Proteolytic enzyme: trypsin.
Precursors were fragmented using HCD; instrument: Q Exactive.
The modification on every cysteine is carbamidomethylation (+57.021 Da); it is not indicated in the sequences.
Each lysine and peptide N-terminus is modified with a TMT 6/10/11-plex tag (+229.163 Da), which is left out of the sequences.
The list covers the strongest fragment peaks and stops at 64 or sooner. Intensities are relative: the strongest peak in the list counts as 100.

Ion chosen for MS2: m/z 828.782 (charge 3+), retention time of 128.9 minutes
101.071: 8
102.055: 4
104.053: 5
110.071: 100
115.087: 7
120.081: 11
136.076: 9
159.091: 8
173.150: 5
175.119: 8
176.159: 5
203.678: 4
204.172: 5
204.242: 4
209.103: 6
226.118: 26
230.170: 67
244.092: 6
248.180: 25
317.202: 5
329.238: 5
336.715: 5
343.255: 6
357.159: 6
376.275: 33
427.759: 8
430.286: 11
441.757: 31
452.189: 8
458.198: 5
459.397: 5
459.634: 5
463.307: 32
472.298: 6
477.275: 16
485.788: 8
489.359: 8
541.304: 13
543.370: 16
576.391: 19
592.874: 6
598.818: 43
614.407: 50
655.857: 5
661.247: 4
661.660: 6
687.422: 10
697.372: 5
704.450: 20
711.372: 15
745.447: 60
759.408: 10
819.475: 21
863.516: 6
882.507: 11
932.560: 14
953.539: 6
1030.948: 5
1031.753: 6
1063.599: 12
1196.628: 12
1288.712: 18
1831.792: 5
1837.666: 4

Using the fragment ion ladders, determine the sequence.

The neutral mass calculated from the precursor m/z 828.782 and charge 3+ is 2483.324 Da.

y ladder, starting at 19.018 for water plus a proton, read from the C-terminus:
y1 376.275: +357.257 = K(+229.16)
y2 463.307: +87.032 = S
y3 576.391: +113.084 = L/I
y4 704.450: +128.059 = Q
y5 819.475: +115.025 = D
y6 932.560: +113.085 = L/I
y7 1063.599: +131.039 = M
y9 1288.712: +225.113 = a gap that fits P + Q (order open)
The gap from the last y ion to the whole peptide (MH+) is 1195.62, which corresponds to a stretch of undetermined residues

b series, N-terminal residue first, counted from a proton (1.007):
b1 317.202: +316.195 = S with the terminal +229.16
b2 430.286: +113.084 = L/I
b3 543.370: +113.084 = L/I
b4 614.407: +71.037 = A
b5 745.447: +131.040 = M
b6 882.507: +137.060 = H
b7 953.539: +71.032 = A
b9 1196.628: +243.089 = a gap that fits D + Q, or E + N, or G + W (order open)

Sequence with mass gaps: SLLAMHA<243.089><225.113>MLDQLSK. L = Leu or Ile.

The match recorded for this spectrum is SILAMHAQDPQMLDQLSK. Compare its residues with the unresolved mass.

243.089 = QD (calculated 243.086)
225.113 = PQ (calculated 225.111)
Calculated mass 2483.328 Da; observed 2483.324 Da.

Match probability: 0.99
Ion assignments:
101.071,imm. Q
104.053,imm. M
110.071,imm. H
209.103,internal HA
226.118,internal PQ
230.170,tag ion
244.092,internal QD
317.202,b1
357.159,internal PQM
376.275,y1
430.286,b2
441.757,b6^2
452.189,internal HAQD
463.307,y2
477.275,b7^2
541.304,b8^2
543.370,b3
576.391,y3
598.818,b9^2
614.407,b4
687.422,y4-17
704.450,y4
711.372,b11^2
745.447,b5
819.475,y5
882.507,b6
932.560,y6
953.539,b7
1063.599,y7
1196.628,b9
1288.712,y9